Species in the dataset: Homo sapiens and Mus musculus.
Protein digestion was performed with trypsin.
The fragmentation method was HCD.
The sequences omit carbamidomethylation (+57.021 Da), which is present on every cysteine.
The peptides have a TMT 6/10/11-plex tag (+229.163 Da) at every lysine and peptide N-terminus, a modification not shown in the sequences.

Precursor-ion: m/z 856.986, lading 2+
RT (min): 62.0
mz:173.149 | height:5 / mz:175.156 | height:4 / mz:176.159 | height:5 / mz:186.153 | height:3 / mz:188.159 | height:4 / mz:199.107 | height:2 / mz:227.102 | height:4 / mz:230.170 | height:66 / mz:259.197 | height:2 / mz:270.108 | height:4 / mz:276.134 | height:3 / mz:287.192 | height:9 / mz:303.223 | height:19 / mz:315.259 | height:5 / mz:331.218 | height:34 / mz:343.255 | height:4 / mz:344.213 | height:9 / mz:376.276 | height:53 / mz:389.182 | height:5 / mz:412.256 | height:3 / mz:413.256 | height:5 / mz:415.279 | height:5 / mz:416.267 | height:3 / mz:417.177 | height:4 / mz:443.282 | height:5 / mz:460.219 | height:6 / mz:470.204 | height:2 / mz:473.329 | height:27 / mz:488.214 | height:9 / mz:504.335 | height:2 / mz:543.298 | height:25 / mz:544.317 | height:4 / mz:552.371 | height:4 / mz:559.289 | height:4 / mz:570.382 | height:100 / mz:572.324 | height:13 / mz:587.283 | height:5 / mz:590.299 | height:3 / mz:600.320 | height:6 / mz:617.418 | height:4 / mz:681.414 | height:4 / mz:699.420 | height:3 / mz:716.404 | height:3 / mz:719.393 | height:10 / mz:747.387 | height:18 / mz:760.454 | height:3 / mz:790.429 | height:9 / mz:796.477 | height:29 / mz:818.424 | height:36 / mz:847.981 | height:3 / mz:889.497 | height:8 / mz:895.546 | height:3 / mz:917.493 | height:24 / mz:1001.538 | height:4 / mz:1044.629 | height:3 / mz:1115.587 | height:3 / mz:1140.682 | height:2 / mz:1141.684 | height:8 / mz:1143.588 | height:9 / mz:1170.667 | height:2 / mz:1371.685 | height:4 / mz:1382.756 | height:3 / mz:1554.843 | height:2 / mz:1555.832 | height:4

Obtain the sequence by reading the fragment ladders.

Given a precursor m/z of 856.986 and a charge of 2+, the neutral mass equals 1711.957 Da.

Here is the y series, read from the C-terminus and starting from water plus a proton (19.018):
y1 376.276: +357.258 = K(+229.16)
y2 473.329: +97.053 = P
y3 570.382: +97.053 = P
y4 699.420: +129.038 = E
y5 796.477: +97.057 = P
y6 895.546: +99.069 = V
y 1170.667: +275.121 = a gap, perhaps F + Q
y 1382.756: +212.089 = a gap, perhaps D + P
Final y -> MH+: 330.21 = T with the terminal +229.16

Series: b; read from: N-terminus; start: a proton (1.007):
b1 331.218: +330.211 = T with the terminal +229.16
b3 543.298: +212.080 = a gap, perhaps D + P
b4 600.320: +57.022 = G
b5 747.387: +147.067 = F
b6 818.424: +71.037 = A
b7 917.493: +99.069 = V
b9 1143.588: +226.095 = a gap, perhaps E + P
From the final b ion to the full peptide (MH+, water subtracted): 551.37 = a gap, left open

So far the sequence reads T{212.080}GFAVPEPPK, with masses in place of the unread parts.

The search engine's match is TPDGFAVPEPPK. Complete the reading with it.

212.080: PD, 212.080 by calculation
Whole peptide: calculated 1711.955 Da, measured 1711.957.

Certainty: 99%
What each peak is: 570.382 -> y3, 230.170 -> cleaved tag, 376.276 -> y1, 818.424 -> b6, 331.218 -> b1, 796.477 -> y5, 473.329 -> y2, 543.298 -> b3, 917.493 -> b7, 303.223 -> a1, 747.387 -> b5, 572.324 -> a4, 719.393 -> a5, 1143.588 -> b9, 790.429 -> a6, 488.214 -> int. PDGFA, 889.497 -> a7, 600.320 -> b4, 587.283 -> int. PDGFAV, 227.102 -> int. PE, 552.371 -> y3-H2O, 270.108 -> int. PDG, 417.177 -> int. PDGF, 681.414 -> y4-H2O, 895.546 -> y6, 1382.756 -> y11, 276.134 -> int. GFA, 699.420 -> y4, 847.981 -> p-H2O 2+, 1115.587 -> a9, 199.107 -> int. PE-CO, 1170.667 -> y9